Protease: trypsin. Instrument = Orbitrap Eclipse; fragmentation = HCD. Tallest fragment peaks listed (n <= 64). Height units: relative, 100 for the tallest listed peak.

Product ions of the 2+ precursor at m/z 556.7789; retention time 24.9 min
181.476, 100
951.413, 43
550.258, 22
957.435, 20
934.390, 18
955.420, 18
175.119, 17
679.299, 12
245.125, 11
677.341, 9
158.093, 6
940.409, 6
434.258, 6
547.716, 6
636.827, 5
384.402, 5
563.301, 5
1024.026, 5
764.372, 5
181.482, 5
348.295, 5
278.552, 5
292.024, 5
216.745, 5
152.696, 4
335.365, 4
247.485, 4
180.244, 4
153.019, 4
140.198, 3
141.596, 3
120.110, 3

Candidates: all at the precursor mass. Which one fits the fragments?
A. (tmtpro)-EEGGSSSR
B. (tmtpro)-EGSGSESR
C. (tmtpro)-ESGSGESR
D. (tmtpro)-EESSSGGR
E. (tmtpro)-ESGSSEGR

Result: A, (tmtpro)-EEGGSSSR. b and y ions matched to peaks: 7 for A, 3 for B, 3 for C, 5 for D and 3 for E.

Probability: 0.98
Explained peaks: y1 175.12, y6 550.26, y7 679.30, b1 434.26, b2 563.30, b4 677.34, b5 764.37, y1-NH3 158.09, y2-NH3 245.13